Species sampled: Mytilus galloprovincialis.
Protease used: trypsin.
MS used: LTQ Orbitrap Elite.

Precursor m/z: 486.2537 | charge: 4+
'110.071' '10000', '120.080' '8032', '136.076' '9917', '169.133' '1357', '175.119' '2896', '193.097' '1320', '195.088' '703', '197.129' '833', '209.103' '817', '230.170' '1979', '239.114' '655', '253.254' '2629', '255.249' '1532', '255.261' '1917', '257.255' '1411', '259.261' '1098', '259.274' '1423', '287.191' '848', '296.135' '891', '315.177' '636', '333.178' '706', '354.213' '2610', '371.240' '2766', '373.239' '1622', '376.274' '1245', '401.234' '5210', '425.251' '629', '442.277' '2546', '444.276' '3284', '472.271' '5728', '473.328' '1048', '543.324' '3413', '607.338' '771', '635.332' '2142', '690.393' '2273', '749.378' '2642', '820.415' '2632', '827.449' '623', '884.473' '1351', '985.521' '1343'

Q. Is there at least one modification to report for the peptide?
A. Yes, the peptide carries a TMT 6/10/11-plex tag on the N-terminus.

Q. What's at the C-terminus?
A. Arginine (R)

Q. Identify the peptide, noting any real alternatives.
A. [+229.1629]-GNAYNAHTGHFTAPVR
Certainty: 99%

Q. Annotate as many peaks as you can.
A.
H immonium: 110.071
Y immonium: 136.076
F immonium: 120.080
b_3: 472.271
b_2: 401.234
y_5: 543.324
a_3: 444.276
y_1: 175.119
y_3: 371.240
b_5: 749.378
b_6: 820.415
y_3-NH3: 354.213
y_4: 442.277
y_6: 690.393
b_4: 635.332
intact tag: 230.170
a_2: 373.239
internal PV-CO: 169.133
y_8: 884.473
y_9: 985.521
internal HTG: 296.135
b_1: 287.191
internal PV: 197.129
internal AH: 209.103
a_4: 607.338
internal GH: 195.088
internal HT: 239.114
y_4-NH3: 425.251
y_7: 827.449

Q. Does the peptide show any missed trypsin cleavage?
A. The peptide contains none.